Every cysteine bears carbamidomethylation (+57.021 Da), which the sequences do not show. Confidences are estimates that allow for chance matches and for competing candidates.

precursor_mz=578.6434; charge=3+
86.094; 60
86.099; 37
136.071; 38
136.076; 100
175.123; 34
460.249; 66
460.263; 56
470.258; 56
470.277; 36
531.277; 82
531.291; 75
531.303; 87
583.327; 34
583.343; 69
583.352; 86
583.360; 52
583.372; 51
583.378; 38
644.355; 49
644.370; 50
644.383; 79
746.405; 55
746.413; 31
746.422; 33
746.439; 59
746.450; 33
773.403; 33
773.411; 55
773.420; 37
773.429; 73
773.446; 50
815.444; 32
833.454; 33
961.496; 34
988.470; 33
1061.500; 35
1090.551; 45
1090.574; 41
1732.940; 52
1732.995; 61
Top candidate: RLAELYSQELADAVR, probability 99%
Mods: none
Formula: C75H124N22O25
Precursor error: -1.4 ppm
Backbone bonds with an ion: 8 of 14
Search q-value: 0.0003
Protein: Triosephosphate isomerase (tpiA, A0ABM9H2H5)
Neutral mass: 1732.908 Da
Matched peaks: 86.094 L/I immonium, 136.076 Y immonium, 460.249 y4, 470.277 b4, 531.291 y5, 583.360 b5, 644.370 y6, 746.422 b6, 773.411 y7, 815.444 b7-H2O, 833.454 b7, 961.496 b8, 1090.551 b9

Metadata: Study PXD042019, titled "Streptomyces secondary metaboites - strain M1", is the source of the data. The sample material stems from Streptomyces globisporus. Recorded for this sample: strain: M1 (rhizosphere isolate); material: mycelium (intracellular proteins); time: 3 days; extract: tryptic/Lys-C peptides of TCA-precipitated protein. The proteins underwent trypsin digestion. Spectra were acquired on TripleTOF 5600.